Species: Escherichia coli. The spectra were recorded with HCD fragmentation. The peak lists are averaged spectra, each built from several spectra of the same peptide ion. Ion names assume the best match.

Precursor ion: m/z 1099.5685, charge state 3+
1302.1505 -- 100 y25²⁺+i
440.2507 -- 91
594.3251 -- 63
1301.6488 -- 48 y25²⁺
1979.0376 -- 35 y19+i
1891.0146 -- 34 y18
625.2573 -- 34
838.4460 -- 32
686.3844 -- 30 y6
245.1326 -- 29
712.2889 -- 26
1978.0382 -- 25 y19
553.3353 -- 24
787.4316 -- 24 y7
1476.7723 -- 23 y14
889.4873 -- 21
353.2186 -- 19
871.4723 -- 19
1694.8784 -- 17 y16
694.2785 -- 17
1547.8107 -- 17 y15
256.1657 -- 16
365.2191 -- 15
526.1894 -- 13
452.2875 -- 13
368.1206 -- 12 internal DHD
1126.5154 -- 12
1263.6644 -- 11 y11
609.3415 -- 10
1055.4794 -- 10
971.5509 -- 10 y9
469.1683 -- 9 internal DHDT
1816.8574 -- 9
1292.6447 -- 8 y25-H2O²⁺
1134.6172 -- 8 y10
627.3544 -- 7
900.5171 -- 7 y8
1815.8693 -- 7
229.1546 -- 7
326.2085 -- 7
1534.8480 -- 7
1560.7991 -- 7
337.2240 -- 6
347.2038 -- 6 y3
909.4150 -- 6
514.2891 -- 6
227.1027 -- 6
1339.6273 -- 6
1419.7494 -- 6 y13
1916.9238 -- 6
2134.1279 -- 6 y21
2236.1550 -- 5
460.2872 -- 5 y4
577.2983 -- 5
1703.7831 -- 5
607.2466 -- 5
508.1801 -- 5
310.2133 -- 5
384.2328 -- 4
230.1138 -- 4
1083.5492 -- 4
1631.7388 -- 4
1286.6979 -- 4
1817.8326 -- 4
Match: KANVPGKDHDTGVSPVFAGGVEYAITPEIATR
Certainty: 0.99
Formula: C146H230N40O47; Monoisotopic mass: 3295.6837 Da; Bond coverage: 16 of 31